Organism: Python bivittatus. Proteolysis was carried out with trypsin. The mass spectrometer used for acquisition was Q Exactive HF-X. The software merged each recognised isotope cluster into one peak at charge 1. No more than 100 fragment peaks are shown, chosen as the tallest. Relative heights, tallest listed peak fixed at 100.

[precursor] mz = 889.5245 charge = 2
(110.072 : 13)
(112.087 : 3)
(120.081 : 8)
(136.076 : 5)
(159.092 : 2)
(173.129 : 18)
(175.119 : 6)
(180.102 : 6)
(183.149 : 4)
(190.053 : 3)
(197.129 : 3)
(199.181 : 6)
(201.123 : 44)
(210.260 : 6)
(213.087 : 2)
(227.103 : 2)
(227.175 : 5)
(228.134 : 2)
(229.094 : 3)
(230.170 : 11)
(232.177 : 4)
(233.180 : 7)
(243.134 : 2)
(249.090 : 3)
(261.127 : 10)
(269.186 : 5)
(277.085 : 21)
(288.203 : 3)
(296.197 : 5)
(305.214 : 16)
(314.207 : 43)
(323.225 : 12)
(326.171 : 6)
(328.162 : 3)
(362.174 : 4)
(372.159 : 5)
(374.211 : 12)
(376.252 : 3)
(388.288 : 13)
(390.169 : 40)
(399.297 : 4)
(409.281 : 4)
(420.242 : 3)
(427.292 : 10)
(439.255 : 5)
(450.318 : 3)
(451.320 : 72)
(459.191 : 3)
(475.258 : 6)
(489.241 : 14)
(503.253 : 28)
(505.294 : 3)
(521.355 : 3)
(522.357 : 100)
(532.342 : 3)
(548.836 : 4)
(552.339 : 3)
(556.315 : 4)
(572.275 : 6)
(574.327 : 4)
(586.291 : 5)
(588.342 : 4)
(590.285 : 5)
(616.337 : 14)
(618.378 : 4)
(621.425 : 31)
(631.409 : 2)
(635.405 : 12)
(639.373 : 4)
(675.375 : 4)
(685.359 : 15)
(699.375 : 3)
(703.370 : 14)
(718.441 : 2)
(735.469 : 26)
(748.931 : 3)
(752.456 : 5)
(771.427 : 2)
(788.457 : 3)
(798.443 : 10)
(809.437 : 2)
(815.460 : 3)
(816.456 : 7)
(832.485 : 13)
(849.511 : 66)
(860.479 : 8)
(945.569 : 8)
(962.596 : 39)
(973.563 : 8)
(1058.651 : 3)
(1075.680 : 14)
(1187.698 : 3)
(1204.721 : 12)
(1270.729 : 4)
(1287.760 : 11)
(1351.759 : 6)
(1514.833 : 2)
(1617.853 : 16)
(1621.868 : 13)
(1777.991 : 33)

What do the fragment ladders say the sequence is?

In neutral form, the 2+ precursor at m/z 889.5245 has a mass of 1777.034 Da.

Starting from water plus a proton (19.018), the y series reads from the C-terminus:
y1 451.320: +432.302 = K(+304.21)
y2 522.357: +71.037 = A
y3 621.425: +99.068 = V
y4 735.469: +114.044 = N
y5 849.511: +114.042 = N
y6 962.596: +113.085 = L/I
y7 1075.680: +113.084 = L/I
y8 1204.721: +129.041 = E
y9 1351.759: +147.038 = M(+15.99)
Remainder from the last y ion to MH+: 426.28 = unidentified residues

b ladder from the N-terminus, baseline proton = 1.007:
b2 201.123: +200.116 = possibly L/I + S, or T + V (order not shown)
b3 314.207: +113.084 = L/I
b4 427.292: +113.085 = L/I
b5 574.327: +147.035 = M(+15.99)
b6 703.370: +129.043 = E
b7 816.456: +113.086 = L/I

Putting the steps together: [200.116]LLM[Oxidation]ELLNNVAK[TMTpro]. This is not a full sequence. Read L as L or I.

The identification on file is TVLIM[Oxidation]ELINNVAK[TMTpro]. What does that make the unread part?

Gap 200.116 -> TV (200.116)
Its calculated mass is 1777.034 Da, and the precursor gives 1777.034.

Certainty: 0.99
Matched peaks: 451.320 is y1, 522.357 is y2, 621.425 is y3, 735.469 is y4, 849.511 is y5, 962.596 is y6, 1075.680 is y7, 1204.721 is y8, 1351.759 is y9, 201.123 is b2, 314.207 is b3, 427.292 is b4, 574.327 is b5, 703.370 is b6, 816.456 is b7, 718.441 is y4-NH3, 832.485 is y5-NH3, 945.569 is y6-NH3, 1058.651 is y7-NH3, 1187.698 is y8-NH3, 1287.760 is y9-CH4SO, 296.197 is b3-H2O, 409.281 is b4-H2O, 556.315 is b5-H2O, 639.373 is b6-CH4SO, 685.359 is b6-H2O, 752.456 is b7-CH4SO, 798.443 is b7-H2O, 173.129 is a2, 399.297 is a4, 675.375 is a6, 788.457 is a7, 199.181 is internal-LI-CO, 227.175 is internal-LI, 228.134 is internal-IN, 229.094 is internal-NN, 243.134 is internal-EL, 249.090 is internal-M[Oxidation]E-CO, 261.127 is internal-IM[Oxidation], 277.085 is internal-M[Oxidation]E, 328.162 is internal-NNV, 372.159 is internal-IM[Oxidation]E-H2O, 374.211 is internal-LIM[Oxidation], 390.169 is internal-IM[Oxidation]E, 503.253 is internal-LIM[Oxidation]E, 305.214 is whole tag